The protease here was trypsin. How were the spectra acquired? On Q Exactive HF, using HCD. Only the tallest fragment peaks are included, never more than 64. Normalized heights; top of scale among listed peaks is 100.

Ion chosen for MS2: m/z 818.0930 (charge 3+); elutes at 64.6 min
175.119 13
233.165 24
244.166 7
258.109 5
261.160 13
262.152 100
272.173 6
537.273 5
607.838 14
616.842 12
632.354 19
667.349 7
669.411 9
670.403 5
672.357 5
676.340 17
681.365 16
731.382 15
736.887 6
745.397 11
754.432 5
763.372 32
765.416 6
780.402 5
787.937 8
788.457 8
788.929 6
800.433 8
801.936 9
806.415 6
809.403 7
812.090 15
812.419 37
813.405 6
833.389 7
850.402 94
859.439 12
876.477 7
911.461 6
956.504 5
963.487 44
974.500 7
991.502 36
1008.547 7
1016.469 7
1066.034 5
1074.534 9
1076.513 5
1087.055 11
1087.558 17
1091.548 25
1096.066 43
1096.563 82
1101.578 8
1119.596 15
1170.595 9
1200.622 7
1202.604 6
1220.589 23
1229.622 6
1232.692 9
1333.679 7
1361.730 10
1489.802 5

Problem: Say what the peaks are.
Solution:
175.119,y1 +R
262.152,y2 +S
676.340,y6
763.372,y7 +S
850.402,y8 +S
963.487,y9 +L
1091.548,y10 +Q
1220.589,y11 +E
1333.679,y12 +L
731.382,y13++ +K
1096.563,y19++
780.402,y20+++ +F
261.160,b2 +IF
632.354,b5 +SQR
876.477,b7 +PF
991.502,b8 +D
1119.596,b9 +K
1232.692,b10 +L
616.842,b10++
1361.730,b11 +E
681.365,b11++
745.397,b12++ +Q
801.936,b13++ +L
974.500,b17++
1096.066,b19++ +KD
537.273,y10-H2O++
859.439,b7-NH3
1101.578,b9-H2O
607.838,b10-H2O++
672.357,b11-H2O++
736.887,b12-NH3++
1087.055,b19-H2O++
1087.558,b19-NH3++
233.165,a2
812.090,parent-H2O+++
812.419,parent-NH3+++
258.109,EQ internal

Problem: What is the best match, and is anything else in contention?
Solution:
* IFSQRPFDKLEQLSSGNKDSR, probability 99%